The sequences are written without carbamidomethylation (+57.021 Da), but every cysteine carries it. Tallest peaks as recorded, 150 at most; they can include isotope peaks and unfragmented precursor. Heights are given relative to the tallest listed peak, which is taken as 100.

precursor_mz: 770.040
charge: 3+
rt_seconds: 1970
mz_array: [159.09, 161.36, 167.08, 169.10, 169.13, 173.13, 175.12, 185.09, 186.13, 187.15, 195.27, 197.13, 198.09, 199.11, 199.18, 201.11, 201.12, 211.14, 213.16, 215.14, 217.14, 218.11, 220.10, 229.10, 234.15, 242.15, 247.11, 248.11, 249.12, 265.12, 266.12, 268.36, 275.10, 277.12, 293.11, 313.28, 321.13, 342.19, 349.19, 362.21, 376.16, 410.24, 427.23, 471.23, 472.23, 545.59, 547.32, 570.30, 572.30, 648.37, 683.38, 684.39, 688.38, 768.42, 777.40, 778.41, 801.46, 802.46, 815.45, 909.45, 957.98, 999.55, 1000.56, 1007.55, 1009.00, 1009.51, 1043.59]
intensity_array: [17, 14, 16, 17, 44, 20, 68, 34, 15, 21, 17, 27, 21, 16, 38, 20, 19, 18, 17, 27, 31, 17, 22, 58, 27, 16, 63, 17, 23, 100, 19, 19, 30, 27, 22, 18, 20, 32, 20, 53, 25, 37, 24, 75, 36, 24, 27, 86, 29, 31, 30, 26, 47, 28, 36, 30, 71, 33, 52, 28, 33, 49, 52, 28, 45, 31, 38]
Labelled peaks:
m/z 234.15: y2 +SK
m/z 362.21: y4 +GA
m/z 547.32: y6 +GK
m/z 648.37: y7 +T
m/z 777.40: y8 +E
m/z 957.98: y17++
m/z 293.11: b2 +EY
m/z 275.10: b2-H2O
m/z 376.16: b3-H2O
m/z 265.12: a2
m/z 266.12: a2 13C
m/z 778.41: y8 13C
Match: EYTTICRLESFMETGKGASK, high
Mods: only the fixed ones | Calculated monoisotopic mass: 2307.0875 Da | Share of listed intensity explained: 20% | From protein: Interferon-inducible double-stranded RNA-dependent protein kinase activator A (Prkra, Q9WTX2) | Protein positions: 158-177 | Precursor neutral mass: 2307.098 Da

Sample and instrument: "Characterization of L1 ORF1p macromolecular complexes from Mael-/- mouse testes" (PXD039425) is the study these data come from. Organism: Mus musculus. Digested with trypsin. Fragmentation by HCD; spectra measured on Q Exactive.